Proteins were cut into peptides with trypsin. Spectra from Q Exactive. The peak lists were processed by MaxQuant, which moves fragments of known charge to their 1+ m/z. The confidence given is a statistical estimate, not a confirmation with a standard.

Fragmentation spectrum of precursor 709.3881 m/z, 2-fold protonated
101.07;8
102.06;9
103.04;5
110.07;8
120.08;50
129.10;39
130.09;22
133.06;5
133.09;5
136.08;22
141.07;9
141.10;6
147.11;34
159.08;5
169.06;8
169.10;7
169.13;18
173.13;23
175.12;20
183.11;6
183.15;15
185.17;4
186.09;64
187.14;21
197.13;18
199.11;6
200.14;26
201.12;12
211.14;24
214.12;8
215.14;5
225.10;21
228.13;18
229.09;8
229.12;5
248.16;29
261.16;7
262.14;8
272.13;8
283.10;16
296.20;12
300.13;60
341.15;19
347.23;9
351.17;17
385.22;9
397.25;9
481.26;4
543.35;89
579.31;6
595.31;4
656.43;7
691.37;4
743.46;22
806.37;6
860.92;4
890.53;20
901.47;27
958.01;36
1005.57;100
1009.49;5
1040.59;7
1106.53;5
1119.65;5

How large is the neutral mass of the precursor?
1416.762 Da, found by subtracting 1.00728 from the m/z and multiplying the difference by 2.

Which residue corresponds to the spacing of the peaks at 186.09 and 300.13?
A difference of 114.04 is observed; it matches asparagine (N), residue mass 114.04.

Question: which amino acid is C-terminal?
K (lysine).

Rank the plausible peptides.
#1 ANNIDFSLPVVTK: 0.99

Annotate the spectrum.
147.11 = y1 | 248.16 = y2 | 347.23 = y3 | 543.35 = y5 | 656.43 = y6 | 743.46 = y7 | 890.53 = y8 | 1005.57 = y9 | 186.09 = b2 | 300.13 = b3 | 129.10 = y1-H2O | 130.09 = y1-NH3 | 169.06 = b2-NH3 | 283.10 = b3-NH3 | 272.13 = a3 | 169.13 = int(PV-CO) | 173.13 = int(SL-CO) | 183.11 = int(SL-H2O) | 183.15 = int(LP-CO) | 197.13 = int(PV) | 200.14 = int(NI-CO) | 201.12 = int(SL) | 211.14 = int(LP) | 228.13 = int(NI) | 229.09 = int(NN) | 229.12 = int(ID) | 296.20 = int(PVV) | 397.25 = int(SLPV) | 120.08 = imm F